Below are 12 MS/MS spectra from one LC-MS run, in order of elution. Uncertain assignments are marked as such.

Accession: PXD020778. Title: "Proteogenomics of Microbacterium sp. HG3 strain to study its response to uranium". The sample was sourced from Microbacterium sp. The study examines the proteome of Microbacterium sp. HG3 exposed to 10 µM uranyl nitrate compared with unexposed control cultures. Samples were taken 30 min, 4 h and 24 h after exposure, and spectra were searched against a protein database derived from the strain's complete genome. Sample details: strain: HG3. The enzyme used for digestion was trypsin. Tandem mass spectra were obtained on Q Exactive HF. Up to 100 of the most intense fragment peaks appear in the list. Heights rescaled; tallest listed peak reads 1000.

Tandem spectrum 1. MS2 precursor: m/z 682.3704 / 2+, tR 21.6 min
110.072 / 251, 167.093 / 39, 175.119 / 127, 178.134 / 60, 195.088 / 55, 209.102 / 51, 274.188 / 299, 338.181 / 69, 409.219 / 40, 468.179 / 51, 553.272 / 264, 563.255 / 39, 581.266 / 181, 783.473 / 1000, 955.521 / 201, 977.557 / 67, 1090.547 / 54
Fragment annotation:
175.119	y1 +R
274.188	y2 +V
783.473	y7
977.557	y9 +GH
581.266	b6
1090.547	b11
563.255	b6-H2O
553.272	a6
167.093	int GH-CO
195.088	int GH
110.072	imm. H
Candidate: LSGEGHPAIVEVR (very likely)
Precursor error: +0.5 ppm; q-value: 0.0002

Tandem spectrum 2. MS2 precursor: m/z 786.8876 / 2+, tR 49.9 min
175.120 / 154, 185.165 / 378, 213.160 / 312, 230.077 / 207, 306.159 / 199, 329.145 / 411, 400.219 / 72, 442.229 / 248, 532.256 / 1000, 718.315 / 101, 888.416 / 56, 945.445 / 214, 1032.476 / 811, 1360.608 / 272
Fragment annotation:
175.120	y1 +R
306.159	y2 +M
532.256	y4 +PE
718.315	y6 +AD
888.416	y8 +GL
945.445	y9 +G
1032.476	y10 +S
1360.608	y13 +NDV
213.160	b2 +IV
442.229	b4 +ND
185.165	a2
230.077	int ND
329.145	int VND
Candidate: IVNDVSGGLADPEMR (near certain)
Precursor error: -0.5 ppm; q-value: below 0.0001

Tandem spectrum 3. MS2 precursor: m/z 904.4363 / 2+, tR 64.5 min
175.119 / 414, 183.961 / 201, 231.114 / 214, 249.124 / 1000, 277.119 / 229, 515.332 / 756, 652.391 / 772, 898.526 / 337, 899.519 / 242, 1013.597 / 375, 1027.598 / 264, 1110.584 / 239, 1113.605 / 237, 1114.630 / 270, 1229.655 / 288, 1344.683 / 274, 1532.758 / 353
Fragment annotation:
175.119	y1 +R
515.332	y5
652.391	y6 +H
898.526	y8 +FV
277.119	b2 +EF
249.124	a2
Candidate: EFSTDDSGAFVHGVLAR (very likely)
Precursor error: +2.4 ppm; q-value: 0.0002

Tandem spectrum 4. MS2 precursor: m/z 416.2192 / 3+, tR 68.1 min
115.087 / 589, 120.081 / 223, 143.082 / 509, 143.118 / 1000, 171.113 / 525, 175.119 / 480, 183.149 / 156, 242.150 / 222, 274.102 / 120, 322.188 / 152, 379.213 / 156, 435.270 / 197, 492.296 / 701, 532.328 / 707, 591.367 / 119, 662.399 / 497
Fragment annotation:
175.119	y1 +R
322.188	y2 +F
435.270	y3 +L
532.328	y4 +P
143.082	b2 +AA
115.087	a2
274.102	int ADS
120.081	imm. F
Candidate: AAADSADLPLFR (very likely)
Precursor error: +0.3 ppm; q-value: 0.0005

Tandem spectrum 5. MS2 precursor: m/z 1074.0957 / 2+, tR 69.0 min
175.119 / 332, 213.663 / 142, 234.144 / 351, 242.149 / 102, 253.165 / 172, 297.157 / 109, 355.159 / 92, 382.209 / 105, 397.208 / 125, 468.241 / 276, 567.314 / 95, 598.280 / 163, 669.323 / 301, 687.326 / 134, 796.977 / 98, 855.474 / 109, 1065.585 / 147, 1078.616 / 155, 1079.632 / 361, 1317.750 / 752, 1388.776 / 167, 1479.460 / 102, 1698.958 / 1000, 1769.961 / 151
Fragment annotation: no ion series assigned
Candidate: unidentified

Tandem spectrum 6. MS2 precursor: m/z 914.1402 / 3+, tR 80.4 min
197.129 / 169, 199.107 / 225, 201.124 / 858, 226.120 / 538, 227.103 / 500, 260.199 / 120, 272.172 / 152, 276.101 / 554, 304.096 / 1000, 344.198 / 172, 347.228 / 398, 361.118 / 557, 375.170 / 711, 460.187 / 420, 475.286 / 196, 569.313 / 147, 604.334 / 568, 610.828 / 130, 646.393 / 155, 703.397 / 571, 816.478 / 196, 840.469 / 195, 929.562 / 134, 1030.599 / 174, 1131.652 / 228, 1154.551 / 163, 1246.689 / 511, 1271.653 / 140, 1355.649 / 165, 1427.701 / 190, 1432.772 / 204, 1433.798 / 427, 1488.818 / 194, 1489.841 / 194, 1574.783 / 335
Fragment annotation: no ion series assigned
Candidate: not identified

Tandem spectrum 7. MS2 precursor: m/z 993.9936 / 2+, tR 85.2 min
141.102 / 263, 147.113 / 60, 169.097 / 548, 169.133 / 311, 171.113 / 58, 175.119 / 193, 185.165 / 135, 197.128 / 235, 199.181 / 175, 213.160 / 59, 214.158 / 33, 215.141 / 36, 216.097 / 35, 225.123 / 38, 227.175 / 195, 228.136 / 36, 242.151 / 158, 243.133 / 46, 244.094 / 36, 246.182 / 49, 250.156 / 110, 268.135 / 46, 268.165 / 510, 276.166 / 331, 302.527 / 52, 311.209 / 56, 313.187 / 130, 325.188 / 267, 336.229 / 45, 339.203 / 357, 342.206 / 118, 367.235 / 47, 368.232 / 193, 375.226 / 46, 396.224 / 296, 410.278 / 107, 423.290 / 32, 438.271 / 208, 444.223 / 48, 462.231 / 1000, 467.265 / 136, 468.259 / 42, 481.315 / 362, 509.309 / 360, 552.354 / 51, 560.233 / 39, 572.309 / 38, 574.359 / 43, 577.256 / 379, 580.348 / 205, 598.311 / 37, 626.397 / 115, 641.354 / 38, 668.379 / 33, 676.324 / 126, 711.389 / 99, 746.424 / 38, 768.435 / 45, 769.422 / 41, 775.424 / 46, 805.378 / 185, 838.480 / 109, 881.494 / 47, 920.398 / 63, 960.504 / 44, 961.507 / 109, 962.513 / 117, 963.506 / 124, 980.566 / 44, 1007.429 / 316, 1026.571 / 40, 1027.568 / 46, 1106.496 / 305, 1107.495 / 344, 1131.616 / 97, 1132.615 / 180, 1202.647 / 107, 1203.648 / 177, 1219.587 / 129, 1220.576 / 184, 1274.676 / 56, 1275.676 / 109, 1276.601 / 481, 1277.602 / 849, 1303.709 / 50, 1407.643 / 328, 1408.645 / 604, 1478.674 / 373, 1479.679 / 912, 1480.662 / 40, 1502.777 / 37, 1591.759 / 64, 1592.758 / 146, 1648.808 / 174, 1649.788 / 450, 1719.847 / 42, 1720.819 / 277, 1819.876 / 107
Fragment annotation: no ion series assigned
Candidate: unidentified

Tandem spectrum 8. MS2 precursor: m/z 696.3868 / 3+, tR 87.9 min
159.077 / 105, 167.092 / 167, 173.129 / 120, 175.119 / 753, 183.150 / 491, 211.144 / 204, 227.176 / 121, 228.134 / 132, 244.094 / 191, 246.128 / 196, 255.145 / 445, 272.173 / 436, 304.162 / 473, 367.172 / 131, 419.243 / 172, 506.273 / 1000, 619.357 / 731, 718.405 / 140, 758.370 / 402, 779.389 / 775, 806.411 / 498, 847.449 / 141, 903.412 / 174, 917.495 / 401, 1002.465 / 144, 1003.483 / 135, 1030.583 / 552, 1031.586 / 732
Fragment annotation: no ion series assigned
Candidate: unknown

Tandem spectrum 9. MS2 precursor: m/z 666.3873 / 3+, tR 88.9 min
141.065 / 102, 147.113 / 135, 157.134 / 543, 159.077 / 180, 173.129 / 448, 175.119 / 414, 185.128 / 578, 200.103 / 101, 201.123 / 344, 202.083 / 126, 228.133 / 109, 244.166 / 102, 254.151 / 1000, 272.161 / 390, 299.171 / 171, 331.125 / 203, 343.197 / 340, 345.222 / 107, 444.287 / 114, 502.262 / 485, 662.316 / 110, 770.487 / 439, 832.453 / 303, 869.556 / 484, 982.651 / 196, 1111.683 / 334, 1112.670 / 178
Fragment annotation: no ion series assigned
Candidate: no confident match
Some peaks fit a peptide that may have been co-isolated: GTLAINSEVEIVGLRPTVK (3+), giving y1 147.113, b2 159.077, b3 272.161, b4 343.197, y7 770.487, y8 869.556, y10 1111.683

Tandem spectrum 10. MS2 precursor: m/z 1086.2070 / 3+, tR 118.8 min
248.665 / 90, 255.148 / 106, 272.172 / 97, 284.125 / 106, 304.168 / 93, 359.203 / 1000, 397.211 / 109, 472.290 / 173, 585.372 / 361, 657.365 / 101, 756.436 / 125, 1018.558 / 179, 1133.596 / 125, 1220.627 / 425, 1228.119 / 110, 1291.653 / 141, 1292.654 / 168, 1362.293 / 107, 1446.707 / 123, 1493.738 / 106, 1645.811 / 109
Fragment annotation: no ion series assigned
Candidate: no peptide assigned

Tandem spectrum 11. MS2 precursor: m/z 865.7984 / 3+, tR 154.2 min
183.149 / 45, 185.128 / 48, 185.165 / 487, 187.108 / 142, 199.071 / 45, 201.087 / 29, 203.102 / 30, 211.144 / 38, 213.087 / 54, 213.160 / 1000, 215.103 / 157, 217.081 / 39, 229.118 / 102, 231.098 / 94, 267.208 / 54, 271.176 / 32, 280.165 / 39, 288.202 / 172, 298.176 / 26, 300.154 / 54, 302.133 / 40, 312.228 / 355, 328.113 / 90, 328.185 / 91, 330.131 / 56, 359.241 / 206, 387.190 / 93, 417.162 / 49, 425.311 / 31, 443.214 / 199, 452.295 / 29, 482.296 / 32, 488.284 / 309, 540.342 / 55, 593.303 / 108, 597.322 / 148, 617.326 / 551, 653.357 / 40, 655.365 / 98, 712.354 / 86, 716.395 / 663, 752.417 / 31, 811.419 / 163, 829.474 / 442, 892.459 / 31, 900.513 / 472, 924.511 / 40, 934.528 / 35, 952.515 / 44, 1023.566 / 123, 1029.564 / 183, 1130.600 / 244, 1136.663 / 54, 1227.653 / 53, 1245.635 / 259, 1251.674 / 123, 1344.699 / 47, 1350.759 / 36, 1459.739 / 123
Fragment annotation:
288.202	y2 +LR
359.241	y3 +A
488.284	y4 +E
617.326	y5 +E
716.395	y6 +V
829.474	y7 +L
900.513	y8 +A
1029.564	y9 +E
1130.600	y10 +T
1245.635	y11 +D
1344.699	y12 +V
1459.739	y13 +D
213.160	b2 +VL
312.228	b3 +V
425.311	b4 +L
540.342	b5 +D
655.365	b6 +D
752.417	b7 +P
1023.566	b10 +LSA
1136.663	b11 +L
1251.674	b12 +D
1350.759	b13 +V
271.176	y2-NH3
934.528	b9-H2O
185.165	a2
183.149	int PL-CO
185.128	int AL
187.108	int DV-CO
199.071	int DT-H2O
201.087	int EA
203.102	int TE-CO
211.144	int PL
213.087	int DP
215.103	int DV
217.081	int DT
229.118	int LD
231.098	int TE
280.165	int PLS-H2O
298.176	int PLS
300.154	int ALD
302.133	int TEA
328.113	int DDP
328.185	int VLD
330.131	int DVD
387.190	int SALD
417.162	int DTEA
443.214	int VLDD
482.296	int PLSAL
597.322	int PLSALD
Candidate: VLVLDDPLSALDVDTEALVEEALR (near certain)
Precursor error: +1.7 ppm; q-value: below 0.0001

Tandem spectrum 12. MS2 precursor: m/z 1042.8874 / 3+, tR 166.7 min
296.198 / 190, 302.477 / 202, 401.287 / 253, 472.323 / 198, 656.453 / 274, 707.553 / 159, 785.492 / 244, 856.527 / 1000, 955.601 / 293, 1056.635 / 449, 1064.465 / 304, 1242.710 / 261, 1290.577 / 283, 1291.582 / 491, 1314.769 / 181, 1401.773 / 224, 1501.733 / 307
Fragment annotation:
401.287	y3 +LIR
472.323	y4 +A
656.453	y6 +AL
785.492	y7 +E
856.527	y8 +A
955.601	y9 +V
1056.635	y10 +T
1242.710	y12 +DA
1064.465	b11
1290.577	b13 +PE
Candidate: YGPDTAGGLMTPEPIILSADATVAEALALIR (very likely)
Precursor error: +2.7 ppm; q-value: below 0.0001